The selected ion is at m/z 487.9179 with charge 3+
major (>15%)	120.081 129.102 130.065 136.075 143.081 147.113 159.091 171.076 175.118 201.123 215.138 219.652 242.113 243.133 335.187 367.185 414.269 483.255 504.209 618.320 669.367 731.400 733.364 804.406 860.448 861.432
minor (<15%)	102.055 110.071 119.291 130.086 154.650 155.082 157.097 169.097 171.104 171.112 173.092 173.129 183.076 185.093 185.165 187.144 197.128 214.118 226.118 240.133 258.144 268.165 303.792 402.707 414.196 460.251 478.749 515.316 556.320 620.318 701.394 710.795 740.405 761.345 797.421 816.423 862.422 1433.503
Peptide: KEPGAYDWTPAVK
Assignment confidence: confident, 99%
Theoretical neutral mass: 1460.7300 Da
Bond coverage: 7 of 12
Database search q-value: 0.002
Taxon: Homo sapiens
Order taken from the database: K1-E2, P3-A5, P10-V12
Labelled peaks:
imm E 102.055
y1-H2O 129.102
y1-NH3 130.086
imm Y 136.075
y1 147.113
imm W 159.091
b3-H2O(2+) 169.097
b2-H2O 240.133
b2 258.144
y4 414.269
b5 483.255
y5 515.316
y6 701.394
b7 761.345
y7 816.423

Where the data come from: The sample is from Homo sapiens. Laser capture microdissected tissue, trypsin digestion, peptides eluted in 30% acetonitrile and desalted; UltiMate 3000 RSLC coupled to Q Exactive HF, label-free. Sample conditions: material: lung tissue, laser capture microdissected; clinical group: idiopathic pulmonary fibrosis. The digestion used trypsin. Instrument used: Q Exactive HF. Fragmentation used: HCD.